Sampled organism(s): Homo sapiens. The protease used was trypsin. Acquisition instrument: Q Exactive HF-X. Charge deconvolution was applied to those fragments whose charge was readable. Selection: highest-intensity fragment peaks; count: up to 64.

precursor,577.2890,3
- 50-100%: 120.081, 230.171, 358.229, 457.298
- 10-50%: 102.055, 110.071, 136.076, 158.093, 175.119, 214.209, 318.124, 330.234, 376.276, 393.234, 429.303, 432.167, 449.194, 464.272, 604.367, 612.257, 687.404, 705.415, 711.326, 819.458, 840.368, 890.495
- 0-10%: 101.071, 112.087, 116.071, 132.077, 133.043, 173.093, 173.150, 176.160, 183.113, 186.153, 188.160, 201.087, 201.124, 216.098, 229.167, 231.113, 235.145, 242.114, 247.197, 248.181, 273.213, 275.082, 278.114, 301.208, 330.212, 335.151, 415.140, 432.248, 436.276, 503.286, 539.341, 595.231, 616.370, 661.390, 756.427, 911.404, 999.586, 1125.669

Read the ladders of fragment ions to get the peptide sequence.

The precursor m/z of 577.2890 at charge 3+ translates to a neutral mass of 1728.845 Da.

y-ion series, C-terminus onward, starting at 19.018 (water plus a proton):
y1 175.119: +156.101 = R
y2 335.151: +160.032 = C(+57.02)
y3 449.194: +114.043 = N
y4 612.257: +163.063 = Y
y5 711.326: +99.069 = V
y6 840.368: +129.042 = E
y7 911.404: +71.036 = A
Mass difference, last y ion to MH+: 818.45 = residues not identified by this step

With a proton (1.007) as the starting point, the b ladder from the N-terminus reads:
b1 358.229: +357.222 = Q with the terminal +229.16
b2 457.298: +99.069 = V
b3 604.367: +147.069 = F
b4 705.415: +101.048 = T
b5 819.458: +114.043 = N
b6 890.495: +71.037 = A

Answer: the peptide is (tmt)-QVFTNAEVYNC(cam)R, with calculated mass 1728.846 Da.

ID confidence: confident
What each peak is:
immonium Q 101.071
immonium E 102.055
immonium R-NH3 112.087
immonium F 120.081
immonium C(cam) 133.043
immonium Y 136.076
y1-NH3 158.093
internal-AE-CO 173.093
y1 175.119
internal-AE 201.087
internal-TN 216.098
tag ion 230.171
internal-NC(cam) 275.082
internal-YN 278.114
y2-NH3 318.124
a1 330.234
y2 335.151
b1 358.229
a2 429.303
y3-NH3 432.167
y3 449.194
b2 457.298
y4-NH3 595.231
b3 604.367
y4 612.257
b4-H2O 687.404
b4 705.415
y5 711.326
b5 819.458
y6 840.368
b6 890.495
y7 911.404